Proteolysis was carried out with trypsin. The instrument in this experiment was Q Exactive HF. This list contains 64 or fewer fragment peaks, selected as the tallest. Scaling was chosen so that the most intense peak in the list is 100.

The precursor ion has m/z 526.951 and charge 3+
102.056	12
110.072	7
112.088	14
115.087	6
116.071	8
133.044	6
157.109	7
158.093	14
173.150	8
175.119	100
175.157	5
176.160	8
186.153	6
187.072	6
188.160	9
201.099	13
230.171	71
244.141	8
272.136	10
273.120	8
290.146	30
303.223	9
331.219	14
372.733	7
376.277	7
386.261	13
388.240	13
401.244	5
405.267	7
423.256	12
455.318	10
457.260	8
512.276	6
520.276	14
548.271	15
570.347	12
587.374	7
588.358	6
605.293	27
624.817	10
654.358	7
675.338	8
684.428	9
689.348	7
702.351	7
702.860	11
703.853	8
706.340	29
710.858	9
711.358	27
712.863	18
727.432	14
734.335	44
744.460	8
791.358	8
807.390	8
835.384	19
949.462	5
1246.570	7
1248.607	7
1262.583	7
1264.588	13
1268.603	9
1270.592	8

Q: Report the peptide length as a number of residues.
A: Residue count: 10.

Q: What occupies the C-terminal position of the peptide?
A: Arginine (R)

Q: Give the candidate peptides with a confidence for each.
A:
- (tmt)-TGC(cam)GETPK(tmt)N(deam)R, 99%

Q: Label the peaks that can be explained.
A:
- E immonium, 102.056
- R-NH3 immonium, 112.088
- C(cam) immonium, 133.044
- y1-H2O+, 157.109
- y1-NH3+, 158.093
- y1+, 175.119
- internal-GE, 187.072
- intact tag, 230.171
- y2-H2O+, 272.136
- y2-NH3+, 273.120
- y2+, 290.146
- a1+, 303.223
- b1+, 331.219
- y4++, 372.733
- b2+, 388.240
- y5++, 423.256
- internal-PK(tmt), 455.318
- a3+, 520.276
- b3+, 548.271
- internal-PK(tmt)N(deam), 570.347
- b4+, 605.293
- y9++, 624.817
- b9++, 702.860
- a5+, 706.340
- y4-NH3+, 727.432
- b5+, 734.335
- y4+, 744.460
- a6+, 807.390
- b6+, 835.384

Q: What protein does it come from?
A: Sarcalumenin (Srl, Q7TQ48), residues 459 to 468.

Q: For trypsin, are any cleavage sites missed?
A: 1 (after K8).

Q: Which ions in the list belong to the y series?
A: y1, y2, y4, y5 and y9.